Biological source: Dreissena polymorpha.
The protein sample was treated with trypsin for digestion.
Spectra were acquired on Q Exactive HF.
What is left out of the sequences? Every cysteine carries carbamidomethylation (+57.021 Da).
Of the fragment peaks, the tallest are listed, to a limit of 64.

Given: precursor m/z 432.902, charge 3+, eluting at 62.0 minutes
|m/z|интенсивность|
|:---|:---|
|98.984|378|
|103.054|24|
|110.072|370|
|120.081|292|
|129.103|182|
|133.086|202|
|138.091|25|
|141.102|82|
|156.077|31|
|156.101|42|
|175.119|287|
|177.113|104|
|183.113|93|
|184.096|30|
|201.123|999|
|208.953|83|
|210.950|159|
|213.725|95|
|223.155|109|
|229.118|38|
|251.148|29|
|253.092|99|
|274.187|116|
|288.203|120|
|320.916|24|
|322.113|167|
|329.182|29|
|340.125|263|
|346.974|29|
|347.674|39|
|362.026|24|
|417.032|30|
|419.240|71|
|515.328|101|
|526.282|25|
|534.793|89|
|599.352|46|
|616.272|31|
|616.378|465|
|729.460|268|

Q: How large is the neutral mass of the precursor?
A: A neutral mass of 1295.684 Da follows from (m/z − 1.00728) × 3.

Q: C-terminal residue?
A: Arginine, i.e. R.

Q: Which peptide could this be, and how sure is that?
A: DLSDHITNLIR (very strong, 99%)

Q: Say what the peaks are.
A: {"y1": 175.119, "y2": 288.203, "y4": 515.328, "y5": 616.378, "y6": 729.460, "y9++": 534.793, "b2": 229.118, "y5-NH3": 599.352, "y9-NH3++": 526.282, "a2": 201.123, "int. HI-CO": 223.155, "int. HI": 251.148, "int. DH": 253.092, "int. SDH-H2O": 322.113, "int. ITN": 329.182, "int. SDH": 340.125, "Imm-H": 110.072}

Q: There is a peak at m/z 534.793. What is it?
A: m/z 534.793 is labelled y9++, which refers to the last 9 residues (SDHITNLIR), charge 2+.

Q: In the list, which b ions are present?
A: b2.

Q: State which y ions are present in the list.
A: y1, y2, y4, y5, y6 and y9.